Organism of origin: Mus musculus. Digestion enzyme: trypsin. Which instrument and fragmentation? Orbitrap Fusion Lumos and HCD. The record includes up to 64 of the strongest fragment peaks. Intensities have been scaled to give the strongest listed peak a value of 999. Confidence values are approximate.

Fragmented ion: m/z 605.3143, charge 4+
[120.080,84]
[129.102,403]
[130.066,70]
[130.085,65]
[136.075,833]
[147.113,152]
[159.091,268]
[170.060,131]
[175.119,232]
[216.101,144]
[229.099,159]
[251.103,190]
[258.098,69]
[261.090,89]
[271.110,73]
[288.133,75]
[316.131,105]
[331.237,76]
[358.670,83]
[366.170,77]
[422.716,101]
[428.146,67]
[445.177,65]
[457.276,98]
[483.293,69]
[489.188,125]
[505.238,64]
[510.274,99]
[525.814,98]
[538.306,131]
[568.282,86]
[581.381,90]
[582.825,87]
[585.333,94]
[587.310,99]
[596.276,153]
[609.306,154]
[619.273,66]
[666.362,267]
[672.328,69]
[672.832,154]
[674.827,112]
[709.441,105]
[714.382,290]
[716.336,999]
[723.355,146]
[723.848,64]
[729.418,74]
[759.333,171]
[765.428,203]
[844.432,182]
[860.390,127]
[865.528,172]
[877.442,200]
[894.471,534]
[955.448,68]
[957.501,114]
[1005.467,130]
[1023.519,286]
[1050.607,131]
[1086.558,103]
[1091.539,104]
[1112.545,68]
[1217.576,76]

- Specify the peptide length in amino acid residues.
  Its length is 22 residues.

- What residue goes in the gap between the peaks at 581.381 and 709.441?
  With a residue mass of 128.059, glutamine (Q) matches the gap of 128.060.

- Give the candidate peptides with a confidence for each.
  KSQIQEYVDYNGGAGVQHIALK, 0.99

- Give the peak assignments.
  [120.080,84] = ?
[129.102,403] = y1-18
[130.066,70] = ?
[130.085,65] = y1-17
[136.075,833] = Y immonium
[147.113,152] = y1
[159.091,268] = ?
[170.060,131] = ?
[175.119,232] = ?
[216.101,144] = ?
[229.099,159] = ?
[251.103,190] = ?
[258.098,69] = ?
[261.090,89] = ?
[271.110,73] = ?
[288.133,75] = ?
[316.131,105] = ?
[331.237,76] = y3
[358.670,83] = ?
[366.170,77] = ?
[422.716,101] = ?
[428.146,67] = ?
[445.177,65] = ?
[457.276,98] = b4
[483.293,69] = ?
[489.188,125] = ?
[505.238,64] = ?
[510.274,99] = ?
[525.814,98] = y11^2
[538.306,131] = ?
[568.282,86] = ?
[581.381,90] = y5
[582.825,87] = y12^2
[585.333,94] = b5
[587.310,99] = ?
[596.276,153] = ?
[609.306,154] = ?
[619.273,66] = ?
[666.362,267] = ?
[672.328,69] = ?
[672.832,154] = ?
[674.827,112] = ?
[709.441,105] = y6
[714.382,290] = b6
[716.336,999] = ?
[723.355,146] = ?
[723.848,64] = ?
[729.418,74] = ?
[759.333,171] = ?
[765.428,203] = ?
[844.432,182] = y16-17^2
[860.390,127] = ?
[865.528,172] = y8
[877.442,200] = b7
[894.471,534] = ?
[955.448,68] = ?
[957.501,114] = ?
[1005.467,130] = ?
[1023.519,286] = ?
[1050.607,131] = y11
[1086.558,103] = ?
[1091.539,104] = b9
[1112.545,68] = ?
[1217.576,76] = ?

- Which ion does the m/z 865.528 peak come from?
  It is y8 at m/z 865.528: the last 8 residues (GVQHIALK), charge 1+.

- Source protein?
  4-hydroxyphenylpyruvate dioxygenase (Hpd, P49429), residues 249 to 270.

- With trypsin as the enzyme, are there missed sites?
  Cleavage did not occur after K1; the total is 1.

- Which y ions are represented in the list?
  y1, y3, y5, y6, y8, y11 and y12.